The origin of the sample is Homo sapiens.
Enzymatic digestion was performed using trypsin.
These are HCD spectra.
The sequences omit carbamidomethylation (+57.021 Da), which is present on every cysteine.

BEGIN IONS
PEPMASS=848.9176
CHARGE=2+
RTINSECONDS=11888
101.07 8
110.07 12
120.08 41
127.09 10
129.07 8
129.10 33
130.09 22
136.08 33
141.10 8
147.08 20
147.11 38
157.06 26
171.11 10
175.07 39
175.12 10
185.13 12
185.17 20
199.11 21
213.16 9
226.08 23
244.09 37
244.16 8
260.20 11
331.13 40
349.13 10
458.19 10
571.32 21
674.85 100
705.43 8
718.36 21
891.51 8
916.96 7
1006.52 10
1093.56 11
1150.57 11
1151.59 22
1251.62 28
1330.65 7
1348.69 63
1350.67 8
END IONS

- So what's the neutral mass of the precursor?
  1695.821 Da, the result of (m/z minus 1.00728) times 2.

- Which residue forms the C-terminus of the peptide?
  K = lysine.

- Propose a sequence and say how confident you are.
  SSSSPTGSDWFNLAIK
Confidence in the match: 99%

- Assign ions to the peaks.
    147.11 y1
  260.20 y2
  705.43 y6
  891.51 y7
  1006.52 y8
  1093.56 y9
  1150.57 y10
  1251.62 y11
  1348.69 y12
  674.85 y12^2+
  718.36 y13^2+
  175.07 b2
  349.13 b4
  129.10 y1-18
  130.09 y1-17
  157.06 b2-18
  244.09 b3-18
  331.13 b4-18
  147.08 a2
  171.11 internal PT-28
  185.13 internal LA
  199.11 internal PT
  458.19 internal PTGSD
  120.08 immonium F

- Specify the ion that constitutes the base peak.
  m/z 674.85 is due to y12^2+, that is, the last 12 residues (PTGSDWFNLAIK), charge 2+.

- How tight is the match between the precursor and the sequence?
  theoretical_mz=848.9125; error=+6.0 ppm.

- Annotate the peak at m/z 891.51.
  m/z: 891.51 | Ion: y7 | Description: the last 7 residues (WFNLAIK), charge 1+

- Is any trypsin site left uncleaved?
  Zero missed sites.